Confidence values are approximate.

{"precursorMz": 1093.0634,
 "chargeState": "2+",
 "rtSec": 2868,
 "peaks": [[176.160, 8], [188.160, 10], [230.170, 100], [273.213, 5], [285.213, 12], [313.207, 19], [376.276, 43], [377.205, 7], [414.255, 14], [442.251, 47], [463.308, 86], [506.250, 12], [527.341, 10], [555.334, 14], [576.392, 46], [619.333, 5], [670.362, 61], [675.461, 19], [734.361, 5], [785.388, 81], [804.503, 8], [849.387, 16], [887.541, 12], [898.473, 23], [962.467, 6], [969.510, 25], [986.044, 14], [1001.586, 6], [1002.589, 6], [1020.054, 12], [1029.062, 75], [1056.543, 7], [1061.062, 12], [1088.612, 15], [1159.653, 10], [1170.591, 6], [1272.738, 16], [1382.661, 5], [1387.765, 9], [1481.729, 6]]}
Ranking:
1. (tmt)-M(ox)EIDDLASNM(ox)EVISK(tmt) (prob. 0.99)
Molecular formula: C86[13C]8H159N19[15N]2O33S2; Calculated monoisotopic mass: 2184.1060 Da; Precursor error: +2.9 ppm; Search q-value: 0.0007; Organism: Mus musculus; Observed mass: 2184.112 Da; Order not fixed by the main ion series: A7-M10
Assigned peaks: 230.17 (whole tag); 376.28 (y(1)); 377.21 (b(1)); 442.25 (b(2)-CH4SO); 463.31 (y(2)); 506.25 (b(2)); 555.33 (b(3)-CH4SO); 576.39 (y(3)); 619.33 (b(3)); 670.36 (b(4)-CH4SO); 675.46 (y(4)); 734.36 (b(4)); 785.39 (b(5)-CH4SO); 804.50 (y(5)); 849.39 (b(5)); 887.54 (y(6)-CH4SO); 898.47 (b(6)-CH4SO); 962.47 (b(6)); 969.51 (b(7)-CH4SO); 1001.59 (y(7)-CH4SO); 1002.59 (y(7)-CH4SO 13C); 1056.54 (b(8)-CH4SO); 1061.06 (parent-CH4SO 2+); 1088.61 (y(8)-CH4SO); 1159.65 (y(9)-CH4SO); 1170.59 (b(9)-CH4SO); 1272.74 (y(10)-CH4SO); 1387.77 (y(11)-CH4SO)

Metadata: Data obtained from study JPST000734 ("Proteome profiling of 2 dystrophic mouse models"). This sample is of Mus musculus origin. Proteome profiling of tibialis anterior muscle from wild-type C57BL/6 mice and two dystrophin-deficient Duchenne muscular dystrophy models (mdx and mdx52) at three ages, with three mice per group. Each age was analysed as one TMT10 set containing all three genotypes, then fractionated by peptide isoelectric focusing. Experimental condition: strain: C57BL/6 background; material: tibialis anterior muscle; health: mixed: healthy and Duchenne muscular dystrophy models; time: 16 weeks of age; multiplexed genotypes: wild type, mdx, mdx52 (3 mice each); fraction: IEF fraction 29. For digestion, trypsin was used. Spectra from Q Exactive, fragmentation method HCD.